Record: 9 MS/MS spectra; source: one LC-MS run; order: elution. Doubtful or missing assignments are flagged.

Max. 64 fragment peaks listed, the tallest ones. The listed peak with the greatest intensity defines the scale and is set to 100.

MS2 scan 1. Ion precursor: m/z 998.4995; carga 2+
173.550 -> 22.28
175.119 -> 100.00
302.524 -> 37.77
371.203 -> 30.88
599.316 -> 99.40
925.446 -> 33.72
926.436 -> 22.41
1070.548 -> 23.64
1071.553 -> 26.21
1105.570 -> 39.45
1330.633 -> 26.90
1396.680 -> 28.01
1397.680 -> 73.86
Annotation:
y1 +R	175.119
y9	925.446
y14	1396.680
b3 +RVD	371.203
b5 +LD	599.316
b10	1070.548
b10 M+1	1071.553
y14 M+1	1397.680
Suggested sequence: RVDLDGVTVDAGAESYATR isolated at M+1
Estimated confidence: about even
Not ruled out: none in contention

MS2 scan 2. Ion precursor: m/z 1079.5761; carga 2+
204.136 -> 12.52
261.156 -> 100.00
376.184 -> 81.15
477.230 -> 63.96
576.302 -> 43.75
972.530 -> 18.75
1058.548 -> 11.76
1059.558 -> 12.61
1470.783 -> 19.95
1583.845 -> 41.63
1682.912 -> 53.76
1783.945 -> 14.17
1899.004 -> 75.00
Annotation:
y2 +GK	204.136
y3 +G	261.156
y4 +N[Deamidated]	376.184
y5 +T	477.230
y6 +V	576.302
b10	1058.548
b10 M+1	1059.558
Suggested sequence: TLRDSGLEVSPSQVIVTN[Deamidated]GGK
Estimated confidence: highly likely
Not ruled out: none in contention

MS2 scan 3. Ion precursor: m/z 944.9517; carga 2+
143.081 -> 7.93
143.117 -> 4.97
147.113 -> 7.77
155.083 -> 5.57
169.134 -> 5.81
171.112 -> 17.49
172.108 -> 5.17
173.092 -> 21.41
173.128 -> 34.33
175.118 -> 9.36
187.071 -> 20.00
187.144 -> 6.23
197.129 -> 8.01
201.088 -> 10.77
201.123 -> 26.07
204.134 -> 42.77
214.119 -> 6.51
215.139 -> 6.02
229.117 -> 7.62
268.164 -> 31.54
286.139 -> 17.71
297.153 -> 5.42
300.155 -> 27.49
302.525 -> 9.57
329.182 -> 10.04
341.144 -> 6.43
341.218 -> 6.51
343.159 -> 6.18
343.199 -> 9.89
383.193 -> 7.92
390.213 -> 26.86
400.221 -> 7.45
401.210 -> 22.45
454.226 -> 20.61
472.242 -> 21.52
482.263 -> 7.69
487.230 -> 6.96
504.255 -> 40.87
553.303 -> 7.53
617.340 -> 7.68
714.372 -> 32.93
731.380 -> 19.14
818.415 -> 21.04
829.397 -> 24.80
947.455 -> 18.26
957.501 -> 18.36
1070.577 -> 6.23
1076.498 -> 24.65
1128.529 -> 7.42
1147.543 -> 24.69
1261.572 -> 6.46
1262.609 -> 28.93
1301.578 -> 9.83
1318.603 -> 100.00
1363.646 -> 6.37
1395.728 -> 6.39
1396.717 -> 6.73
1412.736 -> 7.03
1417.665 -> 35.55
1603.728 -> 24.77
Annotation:
y1 +K	147.113
y2 +G	204.134
y3 +W	390.213
y4 +N	504.255
y5 +I	617.340
y6 +N	731.380
y7 +S	818.415
y8 +Q[Deamidated]	947.455
y9 +E	1076.498
y10 +A	1147.543
y11 +N	1261.572
y12 +G	1318.603
y13 +V	1417.665
y15 +GE	1603.728
b2 +AT	173.092
b4 +IG	343.199
b5 +E	472.242
y4-NH3	487.230
y12-NH3	1301.578
b2-H2O	155.083
b3-H2O	268.164
b5-H2O	454.226
b6-H2O	553.303
internal-IG-CO	143.117
internal-IG	171.112
internal-GE	187.071
internal-TI-CO	187.144
internal-TI-H2O	197.129
internal-AE	201.088
internal-EV-CO	201.123
internal-TI	215.139
internal-EV	229.117
internal-GEV	286.139
internal-IGE	300.155
internal-GEVG	343.159
Suggested sequence: ATIGEVGNAEQ[Deamidated]SNINWGK
Estimated confidence: almost certain
Not ruled out: none in contention

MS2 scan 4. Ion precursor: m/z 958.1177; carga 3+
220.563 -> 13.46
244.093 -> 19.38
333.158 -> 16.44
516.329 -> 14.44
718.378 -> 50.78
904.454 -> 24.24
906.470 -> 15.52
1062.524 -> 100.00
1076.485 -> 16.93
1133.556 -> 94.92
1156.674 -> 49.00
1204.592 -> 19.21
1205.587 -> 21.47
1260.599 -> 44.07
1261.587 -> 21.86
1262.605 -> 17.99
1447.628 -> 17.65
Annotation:
y6	718.378
y7 +W	904.454
y9 +GT	1062.524
y10 +A	1133.556
y11 +A	1204.592
b13	1260.599
internal-DQ	244.093
y11 M+1	1205.587
Suggested sequence: LATDRSDASGTNAYDQAAGTWSDEVLR isolated at M+2
Estimated confidence: about even
Not ruled out: none in contention

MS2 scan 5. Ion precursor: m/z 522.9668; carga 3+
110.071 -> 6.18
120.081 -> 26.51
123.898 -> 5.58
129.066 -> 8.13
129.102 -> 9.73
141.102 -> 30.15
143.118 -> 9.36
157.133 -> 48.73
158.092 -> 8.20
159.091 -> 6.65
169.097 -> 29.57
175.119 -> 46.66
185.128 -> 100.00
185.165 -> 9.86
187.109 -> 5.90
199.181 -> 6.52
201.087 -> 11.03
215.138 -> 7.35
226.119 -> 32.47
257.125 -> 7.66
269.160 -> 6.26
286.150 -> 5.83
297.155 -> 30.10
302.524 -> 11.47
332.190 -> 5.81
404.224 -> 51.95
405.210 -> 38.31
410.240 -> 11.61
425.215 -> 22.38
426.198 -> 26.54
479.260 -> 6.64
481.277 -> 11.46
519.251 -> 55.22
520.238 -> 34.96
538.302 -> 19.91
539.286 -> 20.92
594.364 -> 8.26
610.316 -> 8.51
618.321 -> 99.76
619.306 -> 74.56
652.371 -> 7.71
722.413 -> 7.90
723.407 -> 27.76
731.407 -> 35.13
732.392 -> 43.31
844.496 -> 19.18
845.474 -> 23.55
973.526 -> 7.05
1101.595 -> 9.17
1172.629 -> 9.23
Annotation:
y1 +R	175.119
y3 +TQ	404.224
y4 +D	519.251
y5 +V	618.321
y6 +I	731.407
y7 +L	844.496
y8 +Q[Deamidated]	973.526
y10 +GA	1101.595
y11 +A	1172.629
b2 +IA	185.128
b7	594.364
b8 +Q[Deamidated]	723.407
y1-NH3	158.092
y2-NH3	286.150
a2	157.133
internal-AG	129.066
internal-PA-CO	141.102
internal-PA	169.097
internal-AQ[Deamidated]	201.087
internal-PAG	226.119
internal-PAGA	297.155
internal-PAGAQ[Deamidated]	426.198
internal-PAGAQ[Deamidated]L	539.286
Suggested sequence: IALPAGAQ[Deamidated]LIVDTQR
Estimated confidence: about even
Not ruled out: LALPAGAQ[Deamidated]LIVDTQR (less likely)

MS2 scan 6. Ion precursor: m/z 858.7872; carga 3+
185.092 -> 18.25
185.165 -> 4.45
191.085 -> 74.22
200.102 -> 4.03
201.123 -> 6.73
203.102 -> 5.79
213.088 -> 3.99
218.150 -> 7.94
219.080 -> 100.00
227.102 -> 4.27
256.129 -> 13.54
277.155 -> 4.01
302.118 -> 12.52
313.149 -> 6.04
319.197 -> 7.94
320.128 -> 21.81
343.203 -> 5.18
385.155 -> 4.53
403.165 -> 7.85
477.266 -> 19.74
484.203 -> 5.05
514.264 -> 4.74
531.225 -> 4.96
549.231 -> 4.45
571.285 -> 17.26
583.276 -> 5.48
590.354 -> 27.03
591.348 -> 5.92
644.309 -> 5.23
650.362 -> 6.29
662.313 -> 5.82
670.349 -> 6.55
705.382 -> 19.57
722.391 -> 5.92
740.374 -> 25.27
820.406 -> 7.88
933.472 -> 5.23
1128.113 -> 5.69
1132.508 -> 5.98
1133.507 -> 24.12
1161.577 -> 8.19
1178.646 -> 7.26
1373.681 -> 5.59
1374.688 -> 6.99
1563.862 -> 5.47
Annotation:
y2 +AK	218.150
y3 +T	319.197
y5 +GT	477.266
y6 +I	590.354
y7 +D	705.382
y8 +D	820.406
y13	1373.681
b2 +M[Oxidation]A	219.080
b3 +T	320.128
b6 +TGA	549.231
b7 +L	662.313
y2-NH3	201.123
b3-CH4SO	256.129
b3-H2O	302.118
b4-H2O	403.165
b6-H2O	531.225
b7-H2O	644.309
a2	191.085
internal-PD-CO	185.092
internal-TT	203.102
internal-PD	213.088
y13 M+1	1374.688
Suggested sequence: M[Oxidation]ATTGALIGLRVPDVEIDDIGTTAK isolated at M+1
Estimated confidence: almost certain
Not ruled out: none in contention

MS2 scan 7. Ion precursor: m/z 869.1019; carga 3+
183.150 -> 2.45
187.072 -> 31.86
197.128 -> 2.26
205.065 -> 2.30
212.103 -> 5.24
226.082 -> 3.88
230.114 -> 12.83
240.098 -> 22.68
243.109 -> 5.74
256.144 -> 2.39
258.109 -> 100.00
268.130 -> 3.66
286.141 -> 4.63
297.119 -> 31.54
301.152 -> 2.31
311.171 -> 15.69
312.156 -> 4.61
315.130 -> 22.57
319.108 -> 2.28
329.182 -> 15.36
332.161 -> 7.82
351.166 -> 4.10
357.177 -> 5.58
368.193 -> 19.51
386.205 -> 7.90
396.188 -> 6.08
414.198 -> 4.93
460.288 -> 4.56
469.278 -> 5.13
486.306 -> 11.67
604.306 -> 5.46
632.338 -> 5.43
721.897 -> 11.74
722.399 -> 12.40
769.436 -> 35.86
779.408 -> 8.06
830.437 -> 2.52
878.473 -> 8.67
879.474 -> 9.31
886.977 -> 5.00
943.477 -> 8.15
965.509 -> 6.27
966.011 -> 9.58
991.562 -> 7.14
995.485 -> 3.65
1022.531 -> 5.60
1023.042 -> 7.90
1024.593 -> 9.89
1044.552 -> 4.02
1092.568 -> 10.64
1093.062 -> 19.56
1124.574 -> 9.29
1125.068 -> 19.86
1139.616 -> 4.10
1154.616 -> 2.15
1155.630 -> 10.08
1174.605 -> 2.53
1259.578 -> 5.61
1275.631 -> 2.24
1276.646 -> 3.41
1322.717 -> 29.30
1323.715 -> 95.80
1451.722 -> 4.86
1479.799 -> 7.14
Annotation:
y4	486.306
y6 +PW	769.436
y9 +GVV	1024.593
y10 +D	1139.616
y12++ +FR	721.897
y13++ +D	779.408
y17++	965.509
y18++ +N	1022.531
y20++ +GM[Oxidation]	1124.574
b2 +AD	187.072
b3 +A	258.109
b4 +V	357.177
b5 +G	414.198
y4-NH3	469.278
y20-CH4SO++	1092.568
b3-H2O	240.098
b5-H2O	396.188
a3	230.114
a4	329.182
a5	386.205
internal-DAV	286.141
internal-GM[Oxidation]N	319.108
y12++ M+1	722.399
y17++ M+1	966.011
y20-CH4SO++ M+1	1093.062
y20++ M+1	1125.068
Suggested sequence: ADAVGM[Oxidation]NGTLTDFRDGVVPWPTLR isolated at M+1
Estimated confidence: highly likely
Not ruled out: ADAVGM[Oxidation]N[Deamidated]GTLTDFRDGVVPWPTLR (less likely)

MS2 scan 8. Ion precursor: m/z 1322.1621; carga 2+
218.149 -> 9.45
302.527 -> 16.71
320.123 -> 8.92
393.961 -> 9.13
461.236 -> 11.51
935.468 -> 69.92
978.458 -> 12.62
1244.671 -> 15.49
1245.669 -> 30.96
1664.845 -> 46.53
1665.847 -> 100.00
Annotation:
y2 +AK	218.149
y5 +GDA	461.236
y9	935.468
y12 +PIV	1244.671
y16	1664.845
b9	978.458
internal-GFD	320.123
y12 M+1	1245.669
y16 M+1	1665.847
Suggested sequence: MTAEGFDLLPGEHPIVPVMFGDAAK isolated at M+1
Estimated confidence: about even
Not ruled out: none in contention

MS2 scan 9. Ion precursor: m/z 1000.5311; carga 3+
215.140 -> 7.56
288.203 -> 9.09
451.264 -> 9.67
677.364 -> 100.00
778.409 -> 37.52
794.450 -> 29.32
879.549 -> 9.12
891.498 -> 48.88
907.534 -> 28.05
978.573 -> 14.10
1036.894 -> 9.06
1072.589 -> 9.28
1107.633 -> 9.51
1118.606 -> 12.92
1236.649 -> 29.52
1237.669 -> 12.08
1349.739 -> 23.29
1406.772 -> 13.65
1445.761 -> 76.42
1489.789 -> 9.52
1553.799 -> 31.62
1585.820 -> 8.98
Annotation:
y2 +LR	288.203
y3 +Y	451.264
y5 +PE	677.364
y6 +T	778.409
y7 +L	891.498
y12	1445.761
b8	794.450
b9 +I	907.534
b10 +A	978.573
b12 +EE	1236.649
b13 +L	1349.739
b14 +G	1406.772
b15 +M[Oxidation]	1553.799
y14-CH4SO	1585.820
internal-LT	215.140
Suggested sequence: AARPVVEAIAEELGM[Oxidation]PTENLLTPEYLR isolated at M+1
Estimated confidence: almost certain
Not ruled out: none in contention

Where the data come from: This one is from Microbacterium sp. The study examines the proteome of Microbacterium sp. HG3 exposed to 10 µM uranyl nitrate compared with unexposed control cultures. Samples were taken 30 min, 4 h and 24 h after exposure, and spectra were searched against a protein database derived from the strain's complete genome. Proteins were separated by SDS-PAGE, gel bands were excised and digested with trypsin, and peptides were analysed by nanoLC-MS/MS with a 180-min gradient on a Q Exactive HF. Sample details: strain: HG3. Proteolytic enzyme: trypsin. MS/MS acquired on Q Exactive HF.